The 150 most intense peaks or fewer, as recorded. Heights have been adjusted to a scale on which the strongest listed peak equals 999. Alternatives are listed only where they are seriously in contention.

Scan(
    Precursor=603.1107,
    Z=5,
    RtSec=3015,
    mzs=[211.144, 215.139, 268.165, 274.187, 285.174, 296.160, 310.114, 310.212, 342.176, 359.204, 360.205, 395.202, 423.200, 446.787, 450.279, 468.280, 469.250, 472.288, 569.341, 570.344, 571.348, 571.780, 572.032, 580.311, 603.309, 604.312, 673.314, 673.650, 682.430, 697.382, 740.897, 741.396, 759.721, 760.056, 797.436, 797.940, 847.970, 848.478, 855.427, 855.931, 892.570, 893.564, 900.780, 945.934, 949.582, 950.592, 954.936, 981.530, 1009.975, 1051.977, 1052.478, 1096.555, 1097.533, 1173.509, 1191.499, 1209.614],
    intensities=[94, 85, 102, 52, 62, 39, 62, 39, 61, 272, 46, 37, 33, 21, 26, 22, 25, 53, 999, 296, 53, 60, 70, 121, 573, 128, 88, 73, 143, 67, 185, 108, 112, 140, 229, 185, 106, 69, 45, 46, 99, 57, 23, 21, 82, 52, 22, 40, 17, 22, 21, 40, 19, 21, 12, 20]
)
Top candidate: QAILGDHPSSFRHDGYGSHGPLLPLPSR
Reliability: probable
Modifications: none; Organism: Mus musculus; Order taken from the database: Q1-H7, P8-G15, Y16-H19, P21-L22, P26-R28
What each peak is: 569.341: y5 | 570.344: y5 isotope | 359.204: y3 | 682.430: y6 | 760.056: y21+++ isotope | 580.311: b6-H2O | 759.721: y21+++ | 268.165: internal-GPL | 892.570: y8 | 211.144: internal-PL | 949.582: y9 | 697.382: y13++ | 310.114: internal-GDH | 285.174: y5++ | 342.176: y3-NH3 | 571.348: y5 2nd isotope | 472.288: y4 | 950.592: y9 isotope | 360.205: y3 isotope | 296.160: b3-NH3 | 423.200: internal-LGDH | 954.936: b18-NH3++ | 1051.977: b20-NH3++ | 1052.478: b20-NH3++ isotope | 446.787: y8++

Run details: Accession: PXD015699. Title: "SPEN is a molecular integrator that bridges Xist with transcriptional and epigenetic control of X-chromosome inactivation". organism=Mus musculus. The sample: material: nuclear extract; extract: GFP-trap immunoprecipitate. Enzyme: trypsin. Fragmentation was carried out by HCD, with Q Exactive HF-X as the instrument.